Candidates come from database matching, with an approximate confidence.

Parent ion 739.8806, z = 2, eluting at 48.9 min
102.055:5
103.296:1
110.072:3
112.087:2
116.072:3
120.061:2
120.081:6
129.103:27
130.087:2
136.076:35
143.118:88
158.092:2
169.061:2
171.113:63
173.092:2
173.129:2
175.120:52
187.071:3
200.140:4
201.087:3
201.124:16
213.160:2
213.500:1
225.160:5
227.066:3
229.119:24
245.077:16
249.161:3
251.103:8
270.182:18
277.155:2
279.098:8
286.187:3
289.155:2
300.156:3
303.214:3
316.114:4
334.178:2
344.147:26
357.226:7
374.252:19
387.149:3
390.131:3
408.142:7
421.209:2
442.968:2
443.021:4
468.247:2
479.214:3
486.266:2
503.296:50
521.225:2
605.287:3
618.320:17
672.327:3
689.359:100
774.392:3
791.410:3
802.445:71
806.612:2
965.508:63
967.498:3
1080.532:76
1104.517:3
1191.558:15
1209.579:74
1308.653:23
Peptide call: GIVEDYIADEAKR
Confidence: 99%
PTMs: none
Formula: C64H103N17O23
Precursor error: +3.6 ppm
Backbone bonds with an ion: 11 of 12
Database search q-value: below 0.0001
Order not fixed by the main ion series: G1-I2
Peak labels: immonium E at 102.06, immonium R-NH3 at 112.09, immonium Y at 136.08, a2 at 143.12, y1-NH3 at 158.09, b2 at 171.11, internal-EA-CO at 173.09, y1 at 175.12, internal-AD at 187.07, internal-AK at 200.14, internal-EA at 201.09, internal-VE-CO at 201.12, internal-IV at 213.16, internal-ED-H2O at 227.07, internal-VE at 229.12, internal-ED at 245.08, internal-YI-CO at 249.16, internal-DY-CO at 251.10, b3 at 270.18, internal-YI at 277.16, internal-DY at 279.10, y2-NH3 at 286.19, internal-IAD at 300.16, y2 at 303.21, internal-ADE at 316.11, internal-VED at 344.15, y3-NH3 at 357.23, y3 at 374.25, internal-EDY-H2O at 390.13, internal-EDY at 408.14, y4-NH3 at 486.27, y4 at 503.30, internal-EDYI at 521.23, y10++ at 605.29, y5 at 618.32, y6-NH3 at 672.33, y6 at 689.36, y7 at 802.45, y8 at 965.51, y9 at 1080.53, y10-H2O at 1191.56, y10 at 1209.58, y11 at 1308.65

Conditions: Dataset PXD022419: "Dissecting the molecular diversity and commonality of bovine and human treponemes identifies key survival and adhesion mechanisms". Experimental condition: material: cell pellet. Enzyme: trypsin. These spectra were measured on Q Exactive.